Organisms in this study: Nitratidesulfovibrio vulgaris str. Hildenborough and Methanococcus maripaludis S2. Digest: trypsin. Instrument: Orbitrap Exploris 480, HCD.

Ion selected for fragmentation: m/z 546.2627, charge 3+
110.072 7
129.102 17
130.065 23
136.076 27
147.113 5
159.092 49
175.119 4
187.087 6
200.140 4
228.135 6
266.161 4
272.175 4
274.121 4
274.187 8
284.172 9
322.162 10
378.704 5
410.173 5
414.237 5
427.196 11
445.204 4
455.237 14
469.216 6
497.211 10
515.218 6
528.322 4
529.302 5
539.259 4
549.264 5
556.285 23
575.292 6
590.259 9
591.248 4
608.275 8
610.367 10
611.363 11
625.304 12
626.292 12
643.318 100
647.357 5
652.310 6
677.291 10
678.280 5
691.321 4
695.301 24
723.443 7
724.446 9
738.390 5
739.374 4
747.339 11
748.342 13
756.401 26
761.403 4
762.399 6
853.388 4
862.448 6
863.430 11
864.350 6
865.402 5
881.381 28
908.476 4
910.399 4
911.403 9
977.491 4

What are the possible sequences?
1. NDKSYSWLSTGNHK (confidence 99%)

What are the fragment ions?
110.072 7 Imm-H
129.102 17 y1-H2O
130.065 23 ?
136.076 27 Imm-Y
147.113 5 y1
159.092 49 Imm-W
175.119 4 ?
187.087 6 ?
200.140 4 ?
228.135 6 ?
266.161 4 y2-H2O
272.175 4 ?
274.121 4 int. SW
274.187 8 ?
284.172 9 y2
322.162 10 y6^2
378.704 5 y7^2
410.173 5 ?
414.237 5 ?
427.196 11 b4-H2O
445.204 4 b4
455.237 14 y4
469.216 6 ?
497.211 10 ?
515.218 6 ?
528.322 4 ?
529.302 5 ?
539.259 4 y5-NH3
549.264 5 ?
556.285 23 y5
575.292 6 ?
590.259 9 b5-H2O
591.248 4 b5-NH3
608.275 8 b5
610.367 10 ?
611.363 11 ?
625.304 12 y6-H2O
626.292 12 y6-NH3
643.318 100 y6
647.357 5 ?
652.310 6 ?
677.291 10 b6-H2O
678.280 5 b6-NH3
691.321 4 ?
695.301 24 b6
723.443 7 ?
724.446 9 ?
738.390 5 y7-H2O
739.374 4 y7-NH3
747.339 11 ?
748.342 13 ?
756.401 26 y7
761.403 4 ?
762.399 6 ?
853.388 4 a7
862.448 6 ?
863.430 11 ?
864.350 6 b7-NH3
865.402 5 ?
881.381 28 b7
908.476 4 ?
910.399 4 ?
911.403 9 ?
977.491 4 ?